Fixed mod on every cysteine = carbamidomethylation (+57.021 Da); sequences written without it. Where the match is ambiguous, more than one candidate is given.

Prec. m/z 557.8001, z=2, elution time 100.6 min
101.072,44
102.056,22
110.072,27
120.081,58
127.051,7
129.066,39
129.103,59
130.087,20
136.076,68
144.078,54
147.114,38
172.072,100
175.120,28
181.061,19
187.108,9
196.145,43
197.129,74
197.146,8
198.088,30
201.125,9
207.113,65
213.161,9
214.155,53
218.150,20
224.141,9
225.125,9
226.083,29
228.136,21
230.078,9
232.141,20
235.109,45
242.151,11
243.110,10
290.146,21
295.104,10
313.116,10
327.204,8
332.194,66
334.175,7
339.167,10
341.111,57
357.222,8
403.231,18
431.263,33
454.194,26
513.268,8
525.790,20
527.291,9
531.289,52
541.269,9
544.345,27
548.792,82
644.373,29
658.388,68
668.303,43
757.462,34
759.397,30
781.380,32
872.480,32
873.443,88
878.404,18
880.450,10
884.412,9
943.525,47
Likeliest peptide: [+43.0058]-QADVNLVNAK
Match confidence: firm, 99%
Molecular formula: C46H79N15O17 | Theoretical neutral mass: 1113.5778 Da | Intensity explained: 42% | Protein: D-3-phosphoglycerate dehydrogenase (PHGDH, O43175) | Position in protein: 385-394 | Taxon: Homo sapiens | Precursor neutral mass: 1113.586 Da | Residues the ladder does not order: none
Ions assigned: 172.072 b1; 548.792 precursor-H2O++; 658.388 y6; 332.194 y3; 129.103 y1-H2O; 341.111 b3-NH3; 144.078 a1; 943.525 y9; 101.072 immonium Q; 147.114 y1; 757.462 y7; 431.263 y4; 872.480 y8; 226.083 b2-NH3; 544.345 y5; 130.087 y1-NH3; 218.150 y2; 243.110 b2; 201.125 y2-NH3; 327.204 internal-VNL

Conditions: The biological material was derived from Homo sapiens. Experimental condition: material: cell line; strain: TYKNU. The proteins underwent trypsin digestion. Which fragmentation method? HCD.